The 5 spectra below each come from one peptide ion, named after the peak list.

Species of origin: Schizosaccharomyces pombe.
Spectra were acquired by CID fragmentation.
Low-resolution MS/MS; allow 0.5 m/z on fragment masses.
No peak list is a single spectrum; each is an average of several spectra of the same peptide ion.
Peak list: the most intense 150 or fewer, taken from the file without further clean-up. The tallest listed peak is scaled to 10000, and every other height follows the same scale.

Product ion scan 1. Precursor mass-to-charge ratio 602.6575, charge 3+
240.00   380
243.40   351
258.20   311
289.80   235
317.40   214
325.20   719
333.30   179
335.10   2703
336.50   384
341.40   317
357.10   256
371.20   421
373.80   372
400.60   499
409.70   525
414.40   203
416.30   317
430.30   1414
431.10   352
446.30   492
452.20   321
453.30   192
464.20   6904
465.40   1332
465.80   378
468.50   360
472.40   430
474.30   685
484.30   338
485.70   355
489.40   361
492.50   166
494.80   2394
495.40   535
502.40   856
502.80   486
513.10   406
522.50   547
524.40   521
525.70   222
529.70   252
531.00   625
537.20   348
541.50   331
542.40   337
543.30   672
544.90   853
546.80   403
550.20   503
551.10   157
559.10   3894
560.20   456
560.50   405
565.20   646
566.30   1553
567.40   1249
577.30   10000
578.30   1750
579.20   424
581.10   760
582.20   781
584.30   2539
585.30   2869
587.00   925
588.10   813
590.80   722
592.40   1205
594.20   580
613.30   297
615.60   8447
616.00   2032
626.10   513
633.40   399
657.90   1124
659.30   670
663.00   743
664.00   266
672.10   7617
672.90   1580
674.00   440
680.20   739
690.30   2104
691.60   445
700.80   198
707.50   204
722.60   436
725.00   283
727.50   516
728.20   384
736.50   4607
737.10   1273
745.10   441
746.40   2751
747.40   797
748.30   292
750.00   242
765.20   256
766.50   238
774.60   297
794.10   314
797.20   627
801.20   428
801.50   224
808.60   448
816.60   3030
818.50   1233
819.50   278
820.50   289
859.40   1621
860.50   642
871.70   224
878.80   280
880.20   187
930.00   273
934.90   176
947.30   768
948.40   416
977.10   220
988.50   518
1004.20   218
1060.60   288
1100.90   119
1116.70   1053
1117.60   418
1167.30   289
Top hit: DHVLPAIIEQIIEC(cam)R
Conf.: 99%
Mods: carbamidomethylation on C14
Calculated mass: 1804.9506 Da
Cleavages seen: 9 of 14
Species: Schizosaccharomyces pombe
Annotated peaks: 335.10 -> y2 | 430.30 -> b8 2+ | 464.20 -> y3 | 465.40 -> y3 iso1 | 494.80 -> b9 2+ | 559.10 -> b10 2+ | 577.30 -> y4 | 578.30 -> y4 iso1 | 615.60 -> b11 2+ | 633.40 -> b6 | 672.10 -> b12 2+ | 690.30 -> y5 | 736.50 -> b13 2+ | 746.40 -> b7 | 747.40 -> b7 iso1 | 816.60 -> b14 2+ | 818.50 -> y6 | 819.50 -> y6 iso1 | 859.40 -> b8 | 860.50 -> b8 iso1 | 988.50 -> b9 | 1060.60 -> y8 | 1116.70 -> b10 | 1117.60 -> b10 iso1

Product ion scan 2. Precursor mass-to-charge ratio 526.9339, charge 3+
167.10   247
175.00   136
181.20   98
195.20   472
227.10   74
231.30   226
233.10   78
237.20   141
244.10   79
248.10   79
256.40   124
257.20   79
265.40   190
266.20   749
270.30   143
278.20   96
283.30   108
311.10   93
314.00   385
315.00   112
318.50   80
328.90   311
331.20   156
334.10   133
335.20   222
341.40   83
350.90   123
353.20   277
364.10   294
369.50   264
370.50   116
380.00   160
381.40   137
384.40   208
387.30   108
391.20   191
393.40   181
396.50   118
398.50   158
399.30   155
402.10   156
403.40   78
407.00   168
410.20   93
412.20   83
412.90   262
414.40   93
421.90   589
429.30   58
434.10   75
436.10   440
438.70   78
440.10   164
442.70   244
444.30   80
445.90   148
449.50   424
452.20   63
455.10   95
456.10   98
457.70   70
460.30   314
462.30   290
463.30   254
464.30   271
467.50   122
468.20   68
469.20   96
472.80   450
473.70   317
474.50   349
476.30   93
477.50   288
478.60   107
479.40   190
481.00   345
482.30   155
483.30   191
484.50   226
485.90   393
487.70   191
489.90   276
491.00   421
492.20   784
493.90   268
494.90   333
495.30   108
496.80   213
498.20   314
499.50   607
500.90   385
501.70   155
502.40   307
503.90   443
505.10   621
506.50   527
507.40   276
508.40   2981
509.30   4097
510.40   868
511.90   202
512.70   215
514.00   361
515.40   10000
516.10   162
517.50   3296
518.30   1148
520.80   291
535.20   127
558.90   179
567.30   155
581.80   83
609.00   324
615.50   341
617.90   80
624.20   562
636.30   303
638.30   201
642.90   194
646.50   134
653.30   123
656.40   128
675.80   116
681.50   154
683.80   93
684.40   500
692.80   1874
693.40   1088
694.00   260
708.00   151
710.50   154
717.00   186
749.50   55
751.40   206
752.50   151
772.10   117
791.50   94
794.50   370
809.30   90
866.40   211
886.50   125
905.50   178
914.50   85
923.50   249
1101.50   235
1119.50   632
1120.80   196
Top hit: GHHKPVEGTTATSEK
Conf.: 99%
Mods: none
Calculated mass: 1577.7798 Da
Cleavages seen: 10 of 14
Species: Schizosaccharomyces pombe
Annotated peaks: 195.20 -> b2 | 421.90 -> b8 2+ | 460.30 -> b4 | 464.30 -> y4 | 508.40 -> y14 3+ | 511.90 -> y10 2+ | 609.00 -> b12 2+ | 636.30 -> y6 | 692.80 -> y13 2+ | 794.50 -> y8 | 923.50 -> y9 | 1119.50 -> y11

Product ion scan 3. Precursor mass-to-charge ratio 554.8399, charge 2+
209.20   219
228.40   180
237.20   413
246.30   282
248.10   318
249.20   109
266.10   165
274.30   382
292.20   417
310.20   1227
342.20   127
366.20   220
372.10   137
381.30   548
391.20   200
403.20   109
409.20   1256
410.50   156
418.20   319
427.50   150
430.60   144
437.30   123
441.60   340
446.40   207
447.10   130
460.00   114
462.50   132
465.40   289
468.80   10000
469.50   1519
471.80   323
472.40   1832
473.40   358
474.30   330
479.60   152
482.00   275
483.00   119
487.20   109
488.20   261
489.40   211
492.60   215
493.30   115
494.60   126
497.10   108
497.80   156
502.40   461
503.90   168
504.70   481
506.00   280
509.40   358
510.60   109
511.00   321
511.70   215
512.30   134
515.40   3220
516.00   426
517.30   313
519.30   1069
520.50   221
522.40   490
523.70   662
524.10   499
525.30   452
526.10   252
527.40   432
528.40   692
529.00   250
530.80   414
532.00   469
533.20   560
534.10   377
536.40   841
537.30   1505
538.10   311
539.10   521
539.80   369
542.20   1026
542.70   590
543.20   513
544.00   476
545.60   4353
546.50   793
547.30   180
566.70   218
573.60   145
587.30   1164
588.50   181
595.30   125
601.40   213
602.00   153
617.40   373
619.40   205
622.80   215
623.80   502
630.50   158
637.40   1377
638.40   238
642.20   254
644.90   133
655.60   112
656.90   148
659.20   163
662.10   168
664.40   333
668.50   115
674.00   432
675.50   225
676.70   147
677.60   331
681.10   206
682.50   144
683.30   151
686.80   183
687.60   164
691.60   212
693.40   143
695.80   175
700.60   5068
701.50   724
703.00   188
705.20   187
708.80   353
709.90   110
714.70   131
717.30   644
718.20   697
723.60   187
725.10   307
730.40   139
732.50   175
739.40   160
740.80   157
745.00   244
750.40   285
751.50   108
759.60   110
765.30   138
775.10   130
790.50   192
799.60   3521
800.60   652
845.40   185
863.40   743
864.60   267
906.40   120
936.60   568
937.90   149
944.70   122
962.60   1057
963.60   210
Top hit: ATHVLDLLVK
Conf.: 99%
Mods: none
Calculated mass: 1107.6652 Da
Cleavages seen: 9 of 9
Species: Schizosaccharomyces pombe
Annotated peaks: 246.30 -> y2 | 292.20 -> b3-H2O | 310.20 -> b3 | 381.30 -> a4 | 409.20 -> b4 | 468.80 -> y8 2+ | 472.40 -> y4 | 473.40 -> y4 iso1 | 519.30 -> y9 2+ | 522.40 -> b5 | 545.60 -> prec-H2O 2+ | 587.30 -> y5 | 619.40 -> b6-H2O | 637.40 -> b6 | 638.40 -> b6 iso1 | 700.60 -> y6 | 701.50 -> y6 iso1 | 750.40 -> b7 | 751.50 -> b7 iso1 | 799.60 -> y7 | 800.60 -> y7 iso1 | 936.60 -> y8 | 962.60 -> b9 | 963.60 -> b9 iso1

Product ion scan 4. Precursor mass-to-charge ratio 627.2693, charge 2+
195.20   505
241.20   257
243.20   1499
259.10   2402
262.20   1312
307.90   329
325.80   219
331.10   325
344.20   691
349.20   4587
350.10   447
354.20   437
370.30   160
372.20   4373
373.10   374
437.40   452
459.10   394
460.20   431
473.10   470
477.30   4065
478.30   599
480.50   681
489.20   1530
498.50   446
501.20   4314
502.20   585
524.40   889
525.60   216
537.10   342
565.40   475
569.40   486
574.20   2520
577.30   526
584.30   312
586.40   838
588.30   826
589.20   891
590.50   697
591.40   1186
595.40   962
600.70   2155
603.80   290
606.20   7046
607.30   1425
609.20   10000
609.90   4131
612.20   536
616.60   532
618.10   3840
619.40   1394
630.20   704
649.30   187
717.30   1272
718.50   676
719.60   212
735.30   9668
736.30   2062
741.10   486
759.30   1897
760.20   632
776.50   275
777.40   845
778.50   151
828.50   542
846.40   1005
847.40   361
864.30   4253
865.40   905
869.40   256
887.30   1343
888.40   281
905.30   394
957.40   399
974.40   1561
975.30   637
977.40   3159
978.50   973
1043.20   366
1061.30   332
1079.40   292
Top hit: EM(ox)LEEEQSSR
Conf.: 99%
Mods: oxidation on M2
Calculated mass: 1252.5241 Da
Cleavages seen: 8 of 9
Species: Schizosaccharomyces pombe
Annotated peaks: 259.10 -> b2-H2O | 262.20 -> y2 | 331.10 -> y3-H2O | 349.20 -> y3 | 350.10 -> y3 iso1 | 372.20 -> b3-H2O | 460.20 -> y4-NH3 | 477.30 -> y4 | 478.30 -> y4 iso1 | 489.20 -> y8 2+ | 501.20 -> b4-H2O | 588.30 -> y5-H2O | 589.20 -> y5-NH3 | 606.20 -> y5 | 607.30 -> y5 iso1 | 618.10 -> prec-H2O 2+ | 630.20 -> b5-H2O | 717.30 -> y6-H2O | 735.30 -> y6 | 736.30 -> y6 iso1 | 759.30 -> b6-H2O | 760.20 -> b6-H2O iso1 | 777.40 -> b6 | 778.50 -> b6 iso1 | 846.40 -> y7-H2O | 864.30 -> y7 | 865.40 -> y7 iso1 | 887.30 -> b7-H2O | 905.30 -> b7 | 974.40 -> b8-H2O | 977.40 -> y8 | 978.50 -> y8 iso1 | 1061.30 -> b9-H2O | 1079.40 -> b9

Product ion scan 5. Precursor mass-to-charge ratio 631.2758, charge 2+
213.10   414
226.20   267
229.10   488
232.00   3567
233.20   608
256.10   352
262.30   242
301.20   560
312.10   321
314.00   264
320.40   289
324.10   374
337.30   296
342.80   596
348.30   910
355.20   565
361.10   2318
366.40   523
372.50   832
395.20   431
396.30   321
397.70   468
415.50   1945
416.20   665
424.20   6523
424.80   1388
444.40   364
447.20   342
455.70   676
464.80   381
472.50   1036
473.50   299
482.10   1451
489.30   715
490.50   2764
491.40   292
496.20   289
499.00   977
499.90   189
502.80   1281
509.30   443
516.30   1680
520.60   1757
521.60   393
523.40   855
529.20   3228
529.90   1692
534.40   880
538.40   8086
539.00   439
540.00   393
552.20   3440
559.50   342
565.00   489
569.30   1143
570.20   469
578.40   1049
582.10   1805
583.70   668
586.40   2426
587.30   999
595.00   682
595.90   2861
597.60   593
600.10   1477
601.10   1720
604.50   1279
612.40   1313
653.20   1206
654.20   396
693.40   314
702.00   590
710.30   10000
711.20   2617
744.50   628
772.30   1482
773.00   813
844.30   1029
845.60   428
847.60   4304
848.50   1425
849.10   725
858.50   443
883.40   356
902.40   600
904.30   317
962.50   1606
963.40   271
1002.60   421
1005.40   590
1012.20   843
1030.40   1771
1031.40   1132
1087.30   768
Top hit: ADLDHGYEEGR
Conf.: 99%
Mods: none
Calculated mass: 1260.5371 Da
Cleavages seen: 10 of 10
Species: Schizosaccharomyces pombe
Annotated peaks: 232.00 -> y2 | 361.10 -> y3 | 424.20 -> y7 2+ | 529.20 -> y9-H2O 2+ | 538.40 -> y9 2+ | 552.20 -> b5 | 595.90 -> y10 2+ | 653.20 -> y5 | 654.20 -> y5 iso1 | 710.30 -> y6 | 711.20 -> y6 iso1 | 772.30 -> b7 | 847.60 -> y7 | 848.50 -> y7 iso1 | 883.40 -> b8-H2O | 962.50 -> y8 | 963.40 -> y8 iso1 | 1030.40 -> b9 | 1031.40 -> b9 iso1 | 1087.30 -> b10